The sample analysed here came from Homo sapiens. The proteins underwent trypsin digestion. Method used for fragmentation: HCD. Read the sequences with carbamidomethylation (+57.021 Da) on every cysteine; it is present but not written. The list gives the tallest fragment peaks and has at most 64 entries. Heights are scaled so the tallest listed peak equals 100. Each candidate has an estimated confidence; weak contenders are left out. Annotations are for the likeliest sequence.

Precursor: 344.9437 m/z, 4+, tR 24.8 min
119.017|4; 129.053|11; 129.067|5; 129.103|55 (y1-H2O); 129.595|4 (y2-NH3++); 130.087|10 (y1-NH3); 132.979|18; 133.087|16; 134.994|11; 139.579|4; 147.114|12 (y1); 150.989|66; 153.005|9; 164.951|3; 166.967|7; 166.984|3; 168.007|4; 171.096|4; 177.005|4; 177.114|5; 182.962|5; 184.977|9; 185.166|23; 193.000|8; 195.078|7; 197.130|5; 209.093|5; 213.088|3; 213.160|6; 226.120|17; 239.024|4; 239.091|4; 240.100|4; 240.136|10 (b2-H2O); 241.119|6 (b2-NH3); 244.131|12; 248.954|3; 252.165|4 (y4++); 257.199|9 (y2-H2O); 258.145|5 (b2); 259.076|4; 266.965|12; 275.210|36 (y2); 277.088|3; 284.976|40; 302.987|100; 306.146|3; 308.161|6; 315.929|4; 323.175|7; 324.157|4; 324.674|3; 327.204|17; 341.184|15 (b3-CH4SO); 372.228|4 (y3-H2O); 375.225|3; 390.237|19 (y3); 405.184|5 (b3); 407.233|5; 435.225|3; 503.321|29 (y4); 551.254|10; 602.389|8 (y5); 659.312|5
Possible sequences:
#1 KEM(+15.99)EQLVLDKK | secure
Formula: C59H105N15O20S
Calculated monoisotopic mass: 1375.7381 Da
Precursor mass error: +5.5 ppm
Matched intensity: 31%
Source protein: Synapse-associated protein 1 (SYAP1, Q96A49)
Location: 292-302
Observed mass: 1375.746 Da
Order taken from the database: K1-E2, E4-L6